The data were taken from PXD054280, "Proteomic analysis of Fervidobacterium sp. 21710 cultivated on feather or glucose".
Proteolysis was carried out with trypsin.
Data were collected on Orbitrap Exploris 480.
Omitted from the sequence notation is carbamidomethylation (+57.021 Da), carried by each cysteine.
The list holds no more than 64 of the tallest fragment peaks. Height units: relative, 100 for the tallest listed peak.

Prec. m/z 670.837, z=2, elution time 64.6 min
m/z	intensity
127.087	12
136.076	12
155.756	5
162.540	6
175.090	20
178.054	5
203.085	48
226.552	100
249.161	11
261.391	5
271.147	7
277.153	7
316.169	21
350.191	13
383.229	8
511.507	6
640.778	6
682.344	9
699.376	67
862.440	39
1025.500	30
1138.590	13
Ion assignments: y6 699.376; y6^2 350.191; y7 +Y 862.440; y8 +Y 1025.500; y9 +L 1138.590; b2 +AM 203.085; b3 +L 316.169; y6-NH3 682.344; a2 175.090; internal-LY-CO 249.161; internal-LY 277.153; imm Y 136.076
Sequence: AMLYYPQELGR (0.90)
Elemental formula: C61H93N15O17S; Matched intensity: 64%; Order taken from the database: A1-M2, P6-R11